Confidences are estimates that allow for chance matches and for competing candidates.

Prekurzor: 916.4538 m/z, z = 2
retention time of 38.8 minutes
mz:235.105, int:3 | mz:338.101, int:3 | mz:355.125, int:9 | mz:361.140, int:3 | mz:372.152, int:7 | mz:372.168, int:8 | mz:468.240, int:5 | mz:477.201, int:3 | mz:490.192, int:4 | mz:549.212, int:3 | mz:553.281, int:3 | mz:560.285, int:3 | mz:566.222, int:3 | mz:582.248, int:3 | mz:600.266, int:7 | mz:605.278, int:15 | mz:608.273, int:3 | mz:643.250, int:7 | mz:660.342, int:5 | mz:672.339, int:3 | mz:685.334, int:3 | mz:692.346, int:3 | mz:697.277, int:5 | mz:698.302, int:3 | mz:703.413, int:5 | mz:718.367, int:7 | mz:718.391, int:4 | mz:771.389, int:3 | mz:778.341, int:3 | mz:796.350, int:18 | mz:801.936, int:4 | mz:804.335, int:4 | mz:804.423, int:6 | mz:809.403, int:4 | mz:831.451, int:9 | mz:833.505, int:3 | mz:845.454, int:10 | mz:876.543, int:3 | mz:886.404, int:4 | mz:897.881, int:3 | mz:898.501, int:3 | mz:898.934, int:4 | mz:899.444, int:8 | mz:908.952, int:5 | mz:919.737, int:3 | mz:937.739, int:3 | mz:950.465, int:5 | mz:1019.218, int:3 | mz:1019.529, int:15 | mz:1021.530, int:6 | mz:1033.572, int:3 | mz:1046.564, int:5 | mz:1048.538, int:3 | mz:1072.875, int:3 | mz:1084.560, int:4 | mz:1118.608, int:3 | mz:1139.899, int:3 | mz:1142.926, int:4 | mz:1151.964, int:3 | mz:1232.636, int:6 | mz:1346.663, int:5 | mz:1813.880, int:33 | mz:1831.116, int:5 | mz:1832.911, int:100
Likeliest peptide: QNELDNVSTLLEEAEK
Confidence in the match: 90%
Intensity explained: 24%
Cleavages seen: 7 of 15
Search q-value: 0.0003
From protein: Myosin-10 (Myh10, Q61879)
Residues: 1286-1301
Organism: Mus musculus
Specificity: one end was not made by the enzyme
Order taken from the database: Q1-E3, L4-D5, S8-T9, E12-K16
Interpreted peaks:
605.278 → y5
718.367 → y6
831.451 → y7
1019.529 → y9
1118.608 → y10
1232.636 → y11
372.152 → b3
600.266 → b5
355.125 → b3-NH3
582.248 → b5-H2O
697.277 → b6-NH3
796.350 → b7-NH3

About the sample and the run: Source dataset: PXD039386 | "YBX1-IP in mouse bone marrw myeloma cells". The sample under study is from Mus musculus. Recorded for this sample: material: bone marrow myeloma cells; treatment: immunoprecipitation with anti-YBX1 antibody; extract: YBX1 immunoprecipitate, in-gel trypsin digest. Protease used: trypsin. The mass spectrometer used was Q Exactive HF, with CID as the fragmentation method.